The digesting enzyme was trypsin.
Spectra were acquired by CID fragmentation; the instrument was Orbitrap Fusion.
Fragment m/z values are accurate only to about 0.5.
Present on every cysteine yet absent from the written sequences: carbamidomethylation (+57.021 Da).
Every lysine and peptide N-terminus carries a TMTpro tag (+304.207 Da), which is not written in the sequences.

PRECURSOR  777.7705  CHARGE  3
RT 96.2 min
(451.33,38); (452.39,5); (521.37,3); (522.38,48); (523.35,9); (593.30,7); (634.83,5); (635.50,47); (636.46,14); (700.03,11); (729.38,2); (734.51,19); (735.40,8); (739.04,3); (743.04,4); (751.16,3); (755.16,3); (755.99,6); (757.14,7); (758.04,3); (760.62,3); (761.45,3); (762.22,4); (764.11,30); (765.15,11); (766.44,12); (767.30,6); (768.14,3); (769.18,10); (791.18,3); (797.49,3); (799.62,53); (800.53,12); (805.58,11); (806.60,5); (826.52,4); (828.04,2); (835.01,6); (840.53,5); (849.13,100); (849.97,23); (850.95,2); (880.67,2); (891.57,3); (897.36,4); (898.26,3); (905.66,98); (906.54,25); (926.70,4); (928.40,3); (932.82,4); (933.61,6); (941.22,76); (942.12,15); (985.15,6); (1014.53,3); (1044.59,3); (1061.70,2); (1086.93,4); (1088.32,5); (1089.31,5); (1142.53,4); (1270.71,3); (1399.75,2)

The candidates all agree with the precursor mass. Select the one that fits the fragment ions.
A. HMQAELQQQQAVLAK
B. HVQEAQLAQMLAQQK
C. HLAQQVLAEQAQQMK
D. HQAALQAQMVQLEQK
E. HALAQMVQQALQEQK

Result: A, HMQAELQQQQAVLAK. A count of matched b and y ions gives 16 for A, 4 for B, 2 for C, 3 for D and 2 for E.

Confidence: 0.99
Peaks accounted for:
mz,ion
451.33,y1
522.38,y2
635.50,y3
734.51,y4
805.58,y5
933.61,y6
1061.70,y7
1014.53,b6
1142.53,b7
1270.71,b8
700.03,b9^2
764.11,b10^2
799.62,b11^2
849.13,b12^2
905.66,b13^2
941.22,b14^2
452.39,y1 13C
523.35,y2 13C
636.46,y3 13C
735.40,y4 13C
806.60,y5 13C